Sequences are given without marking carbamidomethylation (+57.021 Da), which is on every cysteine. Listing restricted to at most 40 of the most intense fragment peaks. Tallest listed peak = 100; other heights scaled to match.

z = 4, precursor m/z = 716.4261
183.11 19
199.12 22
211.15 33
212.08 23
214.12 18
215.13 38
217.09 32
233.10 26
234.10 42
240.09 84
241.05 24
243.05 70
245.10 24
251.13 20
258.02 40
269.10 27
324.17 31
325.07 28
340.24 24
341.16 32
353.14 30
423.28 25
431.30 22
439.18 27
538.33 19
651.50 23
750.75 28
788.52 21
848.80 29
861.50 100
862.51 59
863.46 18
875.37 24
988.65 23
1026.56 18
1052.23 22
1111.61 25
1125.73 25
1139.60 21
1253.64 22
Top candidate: no peptide assigned
Neutral mass: 2861.675 Da

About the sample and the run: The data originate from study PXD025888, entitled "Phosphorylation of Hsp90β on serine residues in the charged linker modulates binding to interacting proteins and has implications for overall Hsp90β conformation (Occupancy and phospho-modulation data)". The sample was prepared from Homo sapiens. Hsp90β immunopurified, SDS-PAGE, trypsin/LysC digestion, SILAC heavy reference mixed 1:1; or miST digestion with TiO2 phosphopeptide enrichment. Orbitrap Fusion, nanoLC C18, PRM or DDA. The instrument in this experiment was Orbitrap Fusion. MS2 resolution: low (0.5 m/z tolerance).